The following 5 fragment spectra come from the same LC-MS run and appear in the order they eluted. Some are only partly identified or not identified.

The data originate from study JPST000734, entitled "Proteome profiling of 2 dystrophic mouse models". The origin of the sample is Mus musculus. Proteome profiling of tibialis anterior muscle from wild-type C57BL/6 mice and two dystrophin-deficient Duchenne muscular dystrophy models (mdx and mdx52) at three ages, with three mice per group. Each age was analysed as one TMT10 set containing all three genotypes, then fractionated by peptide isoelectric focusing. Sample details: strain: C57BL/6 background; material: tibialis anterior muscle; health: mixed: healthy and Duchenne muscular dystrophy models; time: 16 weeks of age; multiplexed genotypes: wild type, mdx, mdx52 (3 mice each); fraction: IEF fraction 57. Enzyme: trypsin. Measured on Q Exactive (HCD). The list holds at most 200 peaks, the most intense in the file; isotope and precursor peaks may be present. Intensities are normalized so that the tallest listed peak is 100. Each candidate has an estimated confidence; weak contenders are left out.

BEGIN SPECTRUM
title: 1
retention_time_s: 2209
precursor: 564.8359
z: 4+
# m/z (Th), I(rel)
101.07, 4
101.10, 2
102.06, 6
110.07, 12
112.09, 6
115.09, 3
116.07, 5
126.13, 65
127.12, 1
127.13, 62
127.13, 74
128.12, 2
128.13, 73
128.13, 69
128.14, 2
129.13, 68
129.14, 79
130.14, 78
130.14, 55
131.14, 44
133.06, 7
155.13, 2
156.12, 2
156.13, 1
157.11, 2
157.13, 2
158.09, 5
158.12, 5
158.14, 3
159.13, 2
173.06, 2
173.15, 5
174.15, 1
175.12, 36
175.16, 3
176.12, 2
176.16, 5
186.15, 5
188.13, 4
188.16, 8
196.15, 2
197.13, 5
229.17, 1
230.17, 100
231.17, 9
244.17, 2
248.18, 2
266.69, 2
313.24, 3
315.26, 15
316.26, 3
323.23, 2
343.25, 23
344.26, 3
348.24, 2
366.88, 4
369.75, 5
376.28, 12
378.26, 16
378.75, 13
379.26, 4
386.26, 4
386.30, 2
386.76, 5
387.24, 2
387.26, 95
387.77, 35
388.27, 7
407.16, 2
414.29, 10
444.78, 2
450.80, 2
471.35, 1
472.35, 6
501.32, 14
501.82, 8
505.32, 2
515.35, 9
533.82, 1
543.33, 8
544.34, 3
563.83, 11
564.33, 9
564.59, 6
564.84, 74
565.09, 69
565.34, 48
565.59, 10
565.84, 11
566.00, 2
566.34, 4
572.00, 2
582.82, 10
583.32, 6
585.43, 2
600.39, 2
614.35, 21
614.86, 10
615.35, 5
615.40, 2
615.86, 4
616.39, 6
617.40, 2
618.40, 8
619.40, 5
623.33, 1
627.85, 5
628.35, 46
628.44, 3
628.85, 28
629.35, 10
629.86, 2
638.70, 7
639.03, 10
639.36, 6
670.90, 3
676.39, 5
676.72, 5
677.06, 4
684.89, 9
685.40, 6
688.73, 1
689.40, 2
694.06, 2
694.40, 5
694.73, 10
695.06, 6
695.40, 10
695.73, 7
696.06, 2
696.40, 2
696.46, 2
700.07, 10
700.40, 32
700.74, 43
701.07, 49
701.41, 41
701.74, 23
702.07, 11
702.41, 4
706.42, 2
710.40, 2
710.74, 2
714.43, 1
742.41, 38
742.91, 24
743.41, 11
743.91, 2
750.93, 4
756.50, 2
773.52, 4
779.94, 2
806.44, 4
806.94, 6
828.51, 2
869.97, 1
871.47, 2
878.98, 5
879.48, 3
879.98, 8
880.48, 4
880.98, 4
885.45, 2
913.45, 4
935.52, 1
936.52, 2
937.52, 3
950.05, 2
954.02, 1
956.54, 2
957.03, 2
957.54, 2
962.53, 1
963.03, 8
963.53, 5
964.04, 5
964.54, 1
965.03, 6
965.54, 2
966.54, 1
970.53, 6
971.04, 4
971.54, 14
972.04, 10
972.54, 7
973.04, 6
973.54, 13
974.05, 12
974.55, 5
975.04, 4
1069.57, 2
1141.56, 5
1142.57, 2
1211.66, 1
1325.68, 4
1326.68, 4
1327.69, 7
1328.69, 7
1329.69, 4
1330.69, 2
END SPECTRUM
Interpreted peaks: 230.17 whole tag, 387.26 y4++, 129.14 tag reporter, 130.14 tag reporter, 564.84 p++++, 127.13 tag reporter, 128.13 tag reporter, 565.09 p++++ iso1, 128.13 tag reporter, 129.13 tag reporter, 126.13 tag reporter, 127.13 tag reporter, 130.14 tag reporter, 565.34 p++++ iso2, 628.35 b7++, 131.14 tag reporter, 742.41 b9++, 175.12 y1, 387.77 y4++ iso1, 628.85 b7++ iso1, 742.91 b9++ iso1, 343.25 b1, 315.26 a1, 501.32 y6++, 378.75 y4-NH3++, 743.41 b9++ iso2, 414.29 b2, 629.35 b7++ iso2, 639.03 y12+++ iso1, 565.59 p++++ iso3, 231.17 whole tag iso1, 515.35 y2-NH3, 684.89 b8++, 543.33 b3, 501.82 y6++ iso1, 388.27 y4++ iso2, 638.70 y12+++, 685.40 b8++ iso1, 112.09 imm(R-NH3), 639.36 y12+++ iso2, 806.94 b10++ iso1, 102.06 imm(E), 158.09 y1-NH3, 379.26 y4-NH3++ iso1, 773.52 y4, 806.44 b10++, 101.07 imm(Q), 628.44 y3-NH3, 344.26 b1 iso1, 544.34 b3 iso1, 316.26 a1 iso1, 444.78 y5++, 323.23 y3++, 572.00 y10+++, 743.91 b9++ iso3, 450.80 b4++, 629.86 b7++ iso3, 957.54 y12++, 176.12 y1 iso1, 266.69 y2++, 157.11 y1-H2O, 128.12 tag reporter, 386.30 a2, 128.14 tag reporter, 471.35 internal-LK[TMT6plex], 127.12 tag reporter, 714.43 internal-DQLK[TMT6plex]
Candidate sequences: {"[TMT6plex]-IAEK[TMT6plex]D[Dehydrated]EEIDQLK[TMT6plex]R": "65%", "[TMT6plex]-IAEK[TMT6plex]DE[Dehydrated]EIDQLK[TMT6plex]R": "10%", "[TMT6plex]-IAEK[TMT6plex]DEE[Dehydrated]IDQLK[TMT6plex]R": "10%"}
The site of the modification is ambiguous.

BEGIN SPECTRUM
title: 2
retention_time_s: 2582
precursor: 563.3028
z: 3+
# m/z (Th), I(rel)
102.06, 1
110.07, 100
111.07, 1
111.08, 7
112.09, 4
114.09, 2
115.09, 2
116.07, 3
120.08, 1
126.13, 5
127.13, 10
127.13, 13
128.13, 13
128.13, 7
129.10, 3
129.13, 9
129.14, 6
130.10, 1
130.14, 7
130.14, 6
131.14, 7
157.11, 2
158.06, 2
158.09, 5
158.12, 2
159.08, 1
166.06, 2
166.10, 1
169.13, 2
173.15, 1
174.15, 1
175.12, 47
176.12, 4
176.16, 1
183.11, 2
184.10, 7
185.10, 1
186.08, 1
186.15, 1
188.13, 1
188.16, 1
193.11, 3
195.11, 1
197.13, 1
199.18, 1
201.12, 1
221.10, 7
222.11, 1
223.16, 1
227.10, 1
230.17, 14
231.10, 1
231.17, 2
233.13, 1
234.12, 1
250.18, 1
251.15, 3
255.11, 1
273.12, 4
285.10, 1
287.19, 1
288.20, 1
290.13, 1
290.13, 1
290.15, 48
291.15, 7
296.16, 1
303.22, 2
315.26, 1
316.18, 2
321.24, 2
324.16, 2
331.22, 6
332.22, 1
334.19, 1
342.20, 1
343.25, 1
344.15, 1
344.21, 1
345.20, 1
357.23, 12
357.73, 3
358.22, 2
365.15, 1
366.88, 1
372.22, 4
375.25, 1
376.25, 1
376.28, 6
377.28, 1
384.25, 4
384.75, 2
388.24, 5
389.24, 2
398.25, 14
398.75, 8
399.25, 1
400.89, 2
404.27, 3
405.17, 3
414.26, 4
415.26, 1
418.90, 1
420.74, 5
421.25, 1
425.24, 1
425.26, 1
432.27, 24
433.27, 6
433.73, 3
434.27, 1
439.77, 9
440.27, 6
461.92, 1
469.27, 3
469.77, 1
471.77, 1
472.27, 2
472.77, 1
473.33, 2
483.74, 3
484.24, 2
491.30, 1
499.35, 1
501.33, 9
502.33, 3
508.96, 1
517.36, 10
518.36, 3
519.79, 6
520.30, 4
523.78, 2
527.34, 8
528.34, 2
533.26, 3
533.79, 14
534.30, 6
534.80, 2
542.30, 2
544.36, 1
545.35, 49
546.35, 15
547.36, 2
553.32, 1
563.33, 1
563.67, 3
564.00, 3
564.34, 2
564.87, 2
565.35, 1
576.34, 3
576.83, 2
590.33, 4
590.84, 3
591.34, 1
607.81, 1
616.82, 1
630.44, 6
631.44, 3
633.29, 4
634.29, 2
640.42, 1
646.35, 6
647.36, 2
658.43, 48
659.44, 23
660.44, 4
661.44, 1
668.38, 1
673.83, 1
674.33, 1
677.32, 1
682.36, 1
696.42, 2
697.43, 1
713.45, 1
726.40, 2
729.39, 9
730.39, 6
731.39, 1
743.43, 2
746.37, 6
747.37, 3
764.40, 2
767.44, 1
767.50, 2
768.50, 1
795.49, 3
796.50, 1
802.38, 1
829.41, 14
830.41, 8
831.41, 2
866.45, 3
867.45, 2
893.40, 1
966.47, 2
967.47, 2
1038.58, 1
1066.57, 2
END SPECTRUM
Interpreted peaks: 110.07 imm(H), 545.35 b3, 290.15 y2, 658.43 b4, 175.12 y1, 432.27 b2, 659.44 b4 iso1, 546.35 b3 iso1, 829.41 y6-CH4SO, 398.25 b5++, 230.17 whole tag, 128.13 tag reporter, 127.13 tag reporter, 127.13 tag reporter, 517.36 a3, 129.13 tag reporter, 398.75 b5++ iso1, 830.41 y6-CH4SO iso1, 527.34 b3-H2O, 291.15 y2 iso1, 128.13 tag reporter, 130.14 tag reporter, 111.08 imm(H) iso1, 131.14 tag reporter, 630.44 a4, 130.14 tag reporter, 129.14 tag reporter, 433.27 b2 iso1, 331.22 b1, 746.37 y5, 158.09 y1-NH3, 126.13 tag reporter, 660.44 b4 iso2, 414.26 b2-H2O, 176.12 y1 iso1, 633.29 y4, 273.12 y2-NH3, 112.09 imm(R-NH3), 405.17 y3, 795.49 b5, 631.44 a4 iso1, 251.15 internal-LH, 518.36 a3 iso1, 404.27 a2, 747.37 y5 iso1, 528.34 b3-H2O iso1, 966.47 y7-CH4SO, 547.36 b3 iso2, 767.50 a5, 831.41 y6-CH4SO iso2, 967.47 y7-CH4SO iso1, 157.11 y1-H2O, 634.29 y4 iso1, 231.17 whole tag iso1, 303.22 a1, 223.16 internal-LH-CO, 344.15 internal-K[Succinyl]D, 640.42 b4-H2O, 285.10 internal-HM[Oxidation], 399.25 b5++ iso2, 415.26 b2-H2O iso1, 768.50 a5 iso1, 471.77 b6++, 342.20 internal-LK[Succinyl], 893.40 y6, 796.50 b5 iso1, 332.22 b1 iso1, 434.27 b2 iso2, 661.44 b4 iso3
Candidate sequences: {"[TMT6plex]-TTLLHM[Oxidation]LK[Succinyl]DDR": "90%"}
Mods: a TMT 6/10/11-plex tag on the N-terminus, oxidation on M6 and succinylation on K8
Share of listed intensity explained: 68%
Bond coverage: 10 of 10

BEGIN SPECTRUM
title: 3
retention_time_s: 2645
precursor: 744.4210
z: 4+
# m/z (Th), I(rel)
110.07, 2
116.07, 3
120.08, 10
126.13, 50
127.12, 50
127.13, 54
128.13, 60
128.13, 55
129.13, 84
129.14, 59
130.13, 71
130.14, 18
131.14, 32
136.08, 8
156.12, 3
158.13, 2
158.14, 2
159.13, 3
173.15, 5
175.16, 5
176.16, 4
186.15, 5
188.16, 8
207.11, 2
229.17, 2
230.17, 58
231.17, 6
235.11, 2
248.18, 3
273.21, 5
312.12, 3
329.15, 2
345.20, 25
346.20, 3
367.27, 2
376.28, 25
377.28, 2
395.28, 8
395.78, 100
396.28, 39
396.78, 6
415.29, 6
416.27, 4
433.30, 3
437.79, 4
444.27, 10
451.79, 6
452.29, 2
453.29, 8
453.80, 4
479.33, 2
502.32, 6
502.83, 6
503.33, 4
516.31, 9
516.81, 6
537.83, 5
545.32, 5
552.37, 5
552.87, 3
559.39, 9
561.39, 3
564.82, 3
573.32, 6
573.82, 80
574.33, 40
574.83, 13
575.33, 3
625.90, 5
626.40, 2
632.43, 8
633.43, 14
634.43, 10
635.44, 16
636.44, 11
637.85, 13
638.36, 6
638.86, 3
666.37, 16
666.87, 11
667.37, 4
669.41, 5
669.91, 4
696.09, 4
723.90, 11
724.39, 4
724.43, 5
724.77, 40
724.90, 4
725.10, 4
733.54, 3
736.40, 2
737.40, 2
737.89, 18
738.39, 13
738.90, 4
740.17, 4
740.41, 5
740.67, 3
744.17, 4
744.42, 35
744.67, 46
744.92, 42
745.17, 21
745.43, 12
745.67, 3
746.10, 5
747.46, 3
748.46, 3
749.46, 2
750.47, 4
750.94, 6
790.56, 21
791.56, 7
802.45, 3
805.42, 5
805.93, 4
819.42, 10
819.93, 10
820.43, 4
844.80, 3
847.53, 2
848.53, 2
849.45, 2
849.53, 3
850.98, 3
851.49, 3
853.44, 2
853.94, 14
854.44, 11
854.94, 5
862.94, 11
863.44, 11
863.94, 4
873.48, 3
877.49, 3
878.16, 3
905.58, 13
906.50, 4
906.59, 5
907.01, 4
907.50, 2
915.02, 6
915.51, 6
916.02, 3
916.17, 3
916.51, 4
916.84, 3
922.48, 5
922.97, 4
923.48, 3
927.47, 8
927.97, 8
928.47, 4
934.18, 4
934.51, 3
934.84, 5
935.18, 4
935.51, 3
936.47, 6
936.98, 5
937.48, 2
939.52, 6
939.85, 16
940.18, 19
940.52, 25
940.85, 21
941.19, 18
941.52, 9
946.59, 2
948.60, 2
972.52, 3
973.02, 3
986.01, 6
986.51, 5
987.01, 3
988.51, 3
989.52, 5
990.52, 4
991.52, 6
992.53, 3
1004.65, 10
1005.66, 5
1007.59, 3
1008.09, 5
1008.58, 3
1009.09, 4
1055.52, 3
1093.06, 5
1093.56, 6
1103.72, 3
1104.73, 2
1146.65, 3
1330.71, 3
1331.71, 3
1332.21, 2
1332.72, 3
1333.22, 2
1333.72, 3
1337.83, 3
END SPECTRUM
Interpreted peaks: 395.78 y3++, 129.13 tag reporter, 573.82 b6++, 130.13 tag reporter, 128.13 tag reporter, 129.14 tag reporter, 230.17 whole tag, 128.13 tag reporter, 127.13 tag reporter, 127.12 tag reporter, 126.13 tag reporter, 744.67 p++++ iso1, 744.92 p++++ iso2, 574.33 b6++ iso1, 396.28 y3++ iso1, 744.42 p++++, 131.14 tag reporter, 345.20 b1, 376.28 y1, 790.56 y3, 745.17 p++++ iso3, 737.89 b9++, 130.14 tag reporter, 666.37 b8++, 853.94 b11-H2O++, 637.85 b7++, 574.83 b6++ iso2, 738.39 b9++ iso1, 905.58 y4, 666.87 b8++ iso1, 854.44 b11-H2O++ iso1, 863.44 b11++ iso1, 862.94 b11++, 1004.65 y5, 444.27 b2, 819.42 b10++, 120.08 imm(F), 819.93 b10++ iso1, 516.31 b5++, 136.08 imm(Y), 453.29 y4++, 927.97 b12-H2O++ iso1, 927.47 b12-H2O++, 791.56 y3 iso1, 451.79 b4++, 750.94 y9++, 1093.56 b15++ iso1, 415.29 internal-GK[TMT6plex], 396.78 y3++ iso2, 502.83 y5++, 915.02 y12++, 516.81 b5++ iso1, 915.51 y12++ iso1, 231.17 whole tag iso1, 638.36 b7++ iso1, 986.01 b13++, 936.47 b12++, 545.32 b3, 854.94 b11-H2O++ iso2, 986.51 b13++ iso1, 1093.06 b15++, 906.59 y4 iso1, 552.37 y6++, 936.98 b12++ iso1, 669.41 y8++, 1005.66 y5 iso1, 625.90 y7++, 738.90 b9++ iso2, 928.47 b12-H2O++ iso2, 907.01 y12-NH3++ iso1, 906.50 y12-NH3++, 669.91 y8++ iso1, 863.94 b11++ iso2, 453.80 y4++ iso1, 740.17 p-NH3++++, 503.33 y5++ iso1, 820.43 b10++ iso2, 416.27 a2, 667.37 b8++ iso2, 877.49 y17+++, 346.20 b1 iso1, 851.49 y11++ iso1, 1146.65 b6, 916.02 y12++ iso2, 552.87 y6++ iso1, 564.82 b6-H2O++, 1337.83 y8, 638.86 b7++ iso2, 850.98 y11++, 1103.72 y6, 575.33 b6++ iso3, 987.01 b13++ iso2, 733.54 y2, 937.48 b12++ iso2, 235.11 internal-SF, 907.50 y12-NH3++ iso2, 377.28 y1 iso1, 207.11 internal-SF-CO, 367.27 y2++, 452.29 b4++ iso1, 1104.73 y6 iso1, 626.40 y7++ iso1, 329.15 internal-QGE[Methyl]
Candidate sequences: {"[TMT6plex]-DVTK[TMT6plex]EDQGE[Methyl]YSFVVDGK[TMT6plex]K[TMT6plex]": "90%"}
Mods: a TMT 6/10/11-plex tag on the N-terminus, a TMT 6/10/11-plex tag on K4, methylation on E9, a TMT 6/10/11-plex tag on K17 and a TMT 6/10/11-plex tag on K18
Share of listed intensity explained: 74%
Bond coverage: 17 of 17

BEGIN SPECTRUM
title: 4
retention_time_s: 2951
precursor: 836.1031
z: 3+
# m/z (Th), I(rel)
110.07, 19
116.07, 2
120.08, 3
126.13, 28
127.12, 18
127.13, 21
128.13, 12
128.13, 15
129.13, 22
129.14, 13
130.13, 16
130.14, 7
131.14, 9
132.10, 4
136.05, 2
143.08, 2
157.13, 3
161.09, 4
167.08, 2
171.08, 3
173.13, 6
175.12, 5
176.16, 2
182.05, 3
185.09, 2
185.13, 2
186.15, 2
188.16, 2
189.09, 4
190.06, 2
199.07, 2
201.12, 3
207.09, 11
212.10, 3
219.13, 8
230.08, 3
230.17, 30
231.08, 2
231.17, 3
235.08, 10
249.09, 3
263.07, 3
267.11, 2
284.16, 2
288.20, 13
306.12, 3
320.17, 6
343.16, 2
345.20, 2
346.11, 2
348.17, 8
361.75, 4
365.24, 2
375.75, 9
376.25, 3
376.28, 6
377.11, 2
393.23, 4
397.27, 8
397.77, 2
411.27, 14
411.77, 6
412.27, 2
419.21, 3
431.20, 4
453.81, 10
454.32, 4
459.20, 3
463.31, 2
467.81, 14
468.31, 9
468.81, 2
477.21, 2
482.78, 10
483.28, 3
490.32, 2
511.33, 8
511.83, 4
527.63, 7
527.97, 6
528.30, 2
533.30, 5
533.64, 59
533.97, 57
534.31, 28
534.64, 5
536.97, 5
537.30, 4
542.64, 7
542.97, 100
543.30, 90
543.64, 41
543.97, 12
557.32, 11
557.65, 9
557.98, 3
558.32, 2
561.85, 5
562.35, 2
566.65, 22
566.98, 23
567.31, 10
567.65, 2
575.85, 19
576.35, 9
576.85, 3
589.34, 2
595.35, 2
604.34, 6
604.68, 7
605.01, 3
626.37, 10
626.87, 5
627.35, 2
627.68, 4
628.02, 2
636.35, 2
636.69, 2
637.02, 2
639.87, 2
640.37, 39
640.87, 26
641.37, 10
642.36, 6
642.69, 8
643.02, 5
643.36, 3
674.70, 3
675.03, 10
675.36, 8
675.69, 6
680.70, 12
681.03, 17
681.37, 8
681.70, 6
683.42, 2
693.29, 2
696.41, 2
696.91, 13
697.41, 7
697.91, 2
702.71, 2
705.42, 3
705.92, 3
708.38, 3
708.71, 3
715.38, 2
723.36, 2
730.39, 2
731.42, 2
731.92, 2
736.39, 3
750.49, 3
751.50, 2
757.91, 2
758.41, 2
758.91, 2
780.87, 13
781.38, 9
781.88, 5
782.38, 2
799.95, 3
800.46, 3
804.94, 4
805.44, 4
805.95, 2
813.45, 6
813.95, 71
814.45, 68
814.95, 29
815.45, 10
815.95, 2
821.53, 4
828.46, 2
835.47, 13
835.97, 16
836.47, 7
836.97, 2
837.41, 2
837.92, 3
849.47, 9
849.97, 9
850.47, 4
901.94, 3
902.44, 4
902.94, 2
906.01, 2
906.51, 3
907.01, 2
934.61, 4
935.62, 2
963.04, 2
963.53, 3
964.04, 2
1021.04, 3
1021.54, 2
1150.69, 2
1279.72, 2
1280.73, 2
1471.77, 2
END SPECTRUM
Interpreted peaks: 813.95 b10++, 814.45 b10++ iso1, 640.37 b7++, 230.17 whole tag, 814.95 b10++ iso2, 126.13 tag reporter, 640.87 b7++ iso1, 129.13 tag reporter, 127.13 tag reporter, 110.07 imm(H), 575.85 b6++, 127.12 tag reporter, 130.13 tag reporter, 128.13 tag reporter, 467.81 b4++, 411.27 b3++, 696.91 b8++, 129.14 tag reporter, 128.13 tag reporter, 641.37 b7++ iso2, 815.45 b10++ iso3, 576.35 b6++ iso1, 375.75 b2++, 849.47 b11++, 468.31 b4++ iso1, 849.97 b11++ iso1, 131.14 tag reporter, 219.13 y2, 348.17 internal-LD[Dehydrated]H, 511.33 b5++, 697.41 b8++ iso1, 130.14 tag reporter, 411.77 b3++ iso1, 393.23 b1, 132.10 y1, 934.61 b4, 511.83 b5++ iso1, 821.53 b3, 805.44 b10-H2O++ iso1, 804.94 b10-H2O++, 850.47 b11++ iso2, 750.49 b2, 201.12 y2-H2O, 231.17 whole tag iso1, 419.21 internal-LD[Dehydrated]HA, 306.12 internal-D[Dehydrated]HA, 906.51 b12++ iso1, 963.53 b13++ iso1, 376.25 b2++ iso1, 576.85 b6++ iso2, 1279.72 b7, 963.04 b13++, 365.24 a1, 935.62 b4 iso1, 377.11 internal-NDM[Oxidation], 906.01 b12++, 697.91 b8++ iso2, 907.01 b12++ iso2, 343.16 internal-LND, 468.81 b4++ iso2, 964.04 b13++ iso2, 1280.73 b7 iso1, 751.50 b2 iso1, 477.21 internal-ELD[Dehydrated]H, 412.27 b3++ iso2, 805.95 b10-H2O++ iso2, 1150.69 b6
Candidate sequences: {"[TMT6plex]-YK[TMT6plex]AISEELD[Dehydrated]HALNDM[Oxidation]TSI": "85%"}
Mods: a TMT 6/10/11-plex tag on the N-terminus, a TMT 6/10/11-plex tag on K2, dehydration on D9 and oxidation on M15
Share of listed intensity explained: 42%
Bond coverage: 14 of 17

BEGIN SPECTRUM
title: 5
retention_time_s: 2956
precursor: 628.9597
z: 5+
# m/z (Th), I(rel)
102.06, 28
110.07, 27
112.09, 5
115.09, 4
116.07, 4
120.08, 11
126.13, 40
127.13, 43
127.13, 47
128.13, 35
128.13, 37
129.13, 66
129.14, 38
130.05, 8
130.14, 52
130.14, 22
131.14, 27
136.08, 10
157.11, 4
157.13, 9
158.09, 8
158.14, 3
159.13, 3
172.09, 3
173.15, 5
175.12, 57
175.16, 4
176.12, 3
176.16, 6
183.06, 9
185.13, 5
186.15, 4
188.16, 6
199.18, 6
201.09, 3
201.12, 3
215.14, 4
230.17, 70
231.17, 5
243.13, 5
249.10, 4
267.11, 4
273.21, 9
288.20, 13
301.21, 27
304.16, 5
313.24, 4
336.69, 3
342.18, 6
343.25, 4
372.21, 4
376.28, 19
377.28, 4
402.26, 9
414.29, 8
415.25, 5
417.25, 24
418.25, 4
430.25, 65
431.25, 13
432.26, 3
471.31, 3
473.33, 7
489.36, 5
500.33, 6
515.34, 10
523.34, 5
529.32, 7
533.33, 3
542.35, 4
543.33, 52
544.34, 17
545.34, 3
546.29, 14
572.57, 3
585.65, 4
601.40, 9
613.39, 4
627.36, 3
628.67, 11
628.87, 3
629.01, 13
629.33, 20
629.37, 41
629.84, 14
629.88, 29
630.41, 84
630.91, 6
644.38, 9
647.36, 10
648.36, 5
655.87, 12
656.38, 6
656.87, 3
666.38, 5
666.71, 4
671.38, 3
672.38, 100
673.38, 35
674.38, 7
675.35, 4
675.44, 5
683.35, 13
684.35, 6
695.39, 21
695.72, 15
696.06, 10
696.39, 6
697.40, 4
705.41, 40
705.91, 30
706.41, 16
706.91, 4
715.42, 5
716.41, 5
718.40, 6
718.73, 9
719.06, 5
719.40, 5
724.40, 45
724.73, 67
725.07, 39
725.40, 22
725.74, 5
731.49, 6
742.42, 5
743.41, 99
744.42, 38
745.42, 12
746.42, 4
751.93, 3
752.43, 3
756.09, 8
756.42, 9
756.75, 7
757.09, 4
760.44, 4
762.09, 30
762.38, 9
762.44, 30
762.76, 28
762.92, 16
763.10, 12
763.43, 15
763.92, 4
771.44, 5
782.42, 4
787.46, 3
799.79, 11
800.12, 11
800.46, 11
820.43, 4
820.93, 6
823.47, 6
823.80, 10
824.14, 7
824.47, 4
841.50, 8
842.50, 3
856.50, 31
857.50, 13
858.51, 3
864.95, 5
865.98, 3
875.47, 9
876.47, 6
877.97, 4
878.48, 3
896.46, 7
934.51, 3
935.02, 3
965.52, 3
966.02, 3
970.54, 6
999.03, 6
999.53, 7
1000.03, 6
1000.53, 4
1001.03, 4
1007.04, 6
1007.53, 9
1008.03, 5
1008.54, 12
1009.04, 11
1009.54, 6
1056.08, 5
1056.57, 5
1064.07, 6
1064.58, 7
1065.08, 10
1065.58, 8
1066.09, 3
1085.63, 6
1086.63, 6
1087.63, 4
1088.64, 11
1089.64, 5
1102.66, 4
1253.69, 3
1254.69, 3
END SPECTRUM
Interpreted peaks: 672.38 b4, 743.41 b5, 230.17 whole tag, 724.73 y15+++ iso1, 129.13 tag reporter, 430.25 b2, 175.12 y1, 543.33 b3, 130.14 tag reporter, 127.13 tag reporter, 724.40 y15+++, 127.13 tag reporter, 705.41 y10++, 126.13 tag reporter, 725.07 y15+++ iso2, 129.14 tag reporter, 744.42 b5 iso1, 128.13 tag reporter, 128.13 tag reporter, 673.38 b4 iso1, 856.50 b6, 762.09 y16+++, 705.91 y10++ iso1, 102.06 imm(E), 110.07 imm(H), 301.21 b1, 131.14 tag reporter, 417.25 y3, 130.14 tag reporter, 725.40 y15+++ iso3, 695.39 y14+++, 544.34 b3 iso1, 706.41 y10++ iso2, 762.92 y11++, 695.72 y14+++ iso1, 546.29 y4, 683.35 y5, 431.25 b2 iso1, 857.50 b6 iso1, 655.87 y9++, 745.42 b5 iso2, 799.79 y17+++, 800.46 y17+++ iso2, 800.12 y17+++ iso1, 647.36 y9-NH3++, 696.06 y14+++ iso2, 515.34 a3, 823.80 y18+++ iso1, 402.26 a2, 157.13 internal-AL-CO, 273.21 a1, 644.38 a4, 158.09 y1-NH3, 896.46 y7, 674.38 b4 iso2, 824.14 y18+++ iso2, 823.47 y18+++, 342.18 y5++, 820.93 y12++ iso1, 656.38 y9++ iso1, 696.39 y14+++ iso3, 684.35 y5 iso1, 231.17 whole tag iso1, 715.42 a5, 304.16 y2, 666.38 y13+++, 243.13 internal-EL, 112.09 imm(R-NH3), 185.13 internal-AL, 249.10 internal-HE-H2O, 418.25 y3 iso1, 157.11 y1-H2O, 666.71 y13+++ iso1, 820.43 y12++, 675.35 internal-SK[TMT6plex]DD, 267.11 internal-HE, 706.91 y10++ iso3, 824.47 y18+++ iso3, 746.42 b5 iso3, 215.14 internal-EL-CO, 782.42 y6, 545.34 b3 iso2, 201.09 internal-EA, 656.87 y9++ iso2, 865.98 b12++, 858.51 b6 iso2, 176.12 y1 iso1, 432.26 b2 iso2, 201.12 internal-LS
Candidate sequences: {"[TMT6plex]-AELEALLSSK[TMT6plex]DDVGK[TMT6plex]NVHELER with an M+1 precursor": "99%"}
Mods: a TMT 6/10/11-plex tag on the N-terminus, a TMT 6/10/11-plex tag on K10 and a TMT 6/10/11-plex tag on K15
Share of listed intensity explained: 67%
Bond coverage: 20 of 21